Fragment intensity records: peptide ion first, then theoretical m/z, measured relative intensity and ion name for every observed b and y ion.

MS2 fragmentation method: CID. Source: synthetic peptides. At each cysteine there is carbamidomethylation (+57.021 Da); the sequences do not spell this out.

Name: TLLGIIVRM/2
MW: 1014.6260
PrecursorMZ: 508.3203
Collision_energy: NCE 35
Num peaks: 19
150.058 5 y1+
215.139 47 b2+
259.660 1 y4++
306.159 18 y2+
328.223 24 b3+
385.245 12 b4+
401.254 38 y7++
405.228 41 y3+
433.795 100 b8++
457.796 6 y8++
498.329 49 b5+
518.312 89 y4+
611.413 16 b6+
631.396 16 y5+
688.417 71 y6+
710.481 14 b7+
801.502 95 y7+
866.582 25 b8+
914.586 1 y8+

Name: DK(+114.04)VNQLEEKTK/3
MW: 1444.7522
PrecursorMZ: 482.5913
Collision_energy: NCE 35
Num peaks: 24
248.160 3 y2+
253.153 2 y4++
317.674 2 y5++
350.175 9 b5++
358.172 16 b2+
374.216 7 y6++
376.255 10 y3+
406.717 10 b6++
438.245 17 y7++
457.241 33 b3+
471.238 34 b7++
495.267 21 y8++
505.298 17 y4+
535.759 12 b8++
544.801 100 y9++
571.283 3 b4+
599.807 2 b9++
634.341 50 y5+
650.331 7 b10++
665.870 69 y10++
699.342 21 b5+
747.425 12 y6+
812.426 3 b6+
1070.511 2 b8+

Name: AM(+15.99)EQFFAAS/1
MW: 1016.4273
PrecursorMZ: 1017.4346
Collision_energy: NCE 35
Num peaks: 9
348.122 1 b3+
476.181 3 b4+
542.261 2 y5+
623.249 8 b5+
670.320 1 y6+
770.318 18 b6+
799.362 2 y7+
841.355 43 b7+
912.392 100 b8+

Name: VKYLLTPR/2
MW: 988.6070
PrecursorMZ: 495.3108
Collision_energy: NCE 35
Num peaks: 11
228.171 19 b2+
272.172 5 y2+
373.219 18 y3+
391.234 9 b3+
445.777 16 y7++
486.303 31 y4+
504.318 3 b4+
599.388 22 y5+
617.402 10 b5+
718.450 4 b6+
762.451 100 y6+

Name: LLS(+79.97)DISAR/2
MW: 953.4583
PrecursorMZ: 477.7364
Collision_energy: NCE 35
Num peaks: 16
175.119 21 y1+
227.175 31 b2+
246.156 8 y2+
281.153 9 y5++
333.188 43 y3+
364.652 43 y6++
394.174 11 b3+
421.194 100 y7++
446.272 98 y4+
509.201 10 b4+
561.299 22 y5+
622.285 8 b5+
709.317 8 b6+
728.297 81 y6+
780.354 8 b7+
841.382 12 y7+